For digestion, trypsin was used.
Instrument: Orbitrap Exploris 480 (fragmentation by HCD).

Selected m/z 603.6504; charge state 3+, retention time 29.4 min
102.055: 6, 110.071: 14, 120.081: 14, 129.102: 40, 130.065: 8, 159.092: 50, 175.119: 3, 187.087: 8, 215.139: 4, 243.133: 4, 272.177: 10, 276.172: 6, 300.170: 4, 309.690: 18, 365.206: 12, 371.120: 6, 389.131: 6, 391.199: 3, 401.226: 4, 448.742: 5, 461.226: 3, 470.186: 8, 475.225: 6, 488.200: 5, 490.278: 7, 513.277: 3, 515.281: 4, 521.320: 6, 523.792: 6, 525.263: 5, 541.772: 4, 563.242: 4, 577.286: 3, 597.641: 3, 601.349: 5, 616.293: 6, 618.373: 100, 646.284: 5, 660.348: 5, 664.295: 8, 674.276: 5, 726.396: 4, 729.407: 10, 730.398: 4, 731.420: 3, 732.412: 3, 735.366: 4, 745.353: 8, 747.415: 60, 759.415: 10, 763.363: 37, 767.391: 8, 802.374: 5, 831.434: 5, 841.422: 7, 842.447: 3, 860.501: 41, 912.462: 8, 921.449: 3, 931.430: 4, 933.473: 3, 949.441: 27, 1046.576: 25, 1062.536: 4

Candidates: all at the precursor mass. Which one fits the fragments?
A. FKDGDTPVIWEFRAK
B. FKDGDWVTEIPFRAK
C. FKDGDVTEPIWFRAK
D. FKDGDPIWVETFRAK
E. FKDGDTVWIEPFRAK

FKDGDTVWIEPFRAK, option E.

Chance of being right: 0.99
Matched peaks: 618.37 y5 | 747.42 y6 | 159.09 imm W | 860.50 y7 | 129.10 y1-H2O | 763.36 b7 | 949.44 b8 | 1046.58 y8 | 309.69 y5(2+) | 120.08 imm F | 365.21 y6-H2O(2+) | 272.18 WI-CO internal | 729.41 y6-H2O | 767.39 y13(2+) | 664.30 b6 | 745.35 b7-H2O | 276.17 b2 | 102.06 imm E | 389.13 DGDT internal | 521.32 y4 | 523.79 y8(2+) | 475.23 b8(2+) | 646.28 b6-H2O | 831.43 y14(2+) | 601.35 y5-NH3 | 1062.54 b9 | 735.37 a7 | 563.24 b5 | 300.17 WI internal | 215.14 IE-CO internal | 243.13 IE internal | 515.28 y8-NH3(2+) | 931.43 b8-H2O | 391.20 b3 | 921.45 a8 | 597.64 precursor-H2O(3+)